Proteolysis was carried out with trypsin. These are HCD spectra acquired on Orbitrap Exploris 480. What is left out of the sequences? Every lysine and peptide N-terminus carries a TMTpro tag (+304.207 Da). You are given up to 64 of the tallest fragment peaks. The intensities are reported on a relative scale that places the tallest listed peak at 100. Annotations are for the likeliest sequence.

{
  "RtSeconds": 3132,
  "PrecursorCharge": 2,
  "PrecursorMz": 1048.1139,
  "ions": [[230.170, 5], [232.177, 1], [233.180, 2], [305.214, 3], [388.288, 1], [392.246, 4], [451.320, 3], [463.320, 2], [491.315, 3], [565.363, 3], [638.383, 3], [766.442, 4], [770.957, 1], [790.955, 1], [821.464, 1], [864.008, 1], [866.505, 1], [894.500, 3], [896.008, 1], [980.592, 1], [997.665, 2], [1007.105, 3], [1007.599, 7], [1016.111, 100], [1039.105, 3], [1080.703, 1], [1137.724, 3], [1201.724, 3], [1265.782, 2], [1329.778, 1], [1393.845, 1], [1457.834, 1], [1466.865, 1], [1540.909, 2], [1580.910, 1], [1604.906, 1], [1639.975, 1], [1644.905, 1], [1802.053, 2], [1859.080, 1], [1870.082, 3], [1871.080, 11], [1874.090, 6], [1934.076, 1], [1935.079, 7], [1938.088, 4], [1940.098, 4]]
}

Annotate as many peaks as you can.
305.214 -> tag ion, 392.246 -> b(1), 451.320 -> y(1), 463.320 -> a(2), 491.315 -> b(2), 565.363 -> y(2), 638.383 -> b(3), 766.442 -> b(4), 866.505 -> a(5), 894.500 -> b(5), 997.665 -> y(3), 1016.111 -> prec-CH4SO^2+, 1039.105 -> prec-H2O^2+, 1080.703 -> y(4)-CH4SO, 1137.724 -> y(5)-CH4SO, 1201.724 -> y(5), 1265.782 -> y(6)-CH4SO, 1329.778 -> y(6), 1393.845 -> y(7)-CH4SO, 1457.834 -> y(7), 1466.865 -> b(8)-CH4SO, 1540.909 -> y(8)-CH4SO, 1580.910 -> b(9)-CH4SO, 1604.906 -> y(8), 1639.975 -> y(9)-CH4SO, 1644.905 -> b(9)

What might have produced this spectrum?
SVFQQGM[Oxidation]KNK 0.99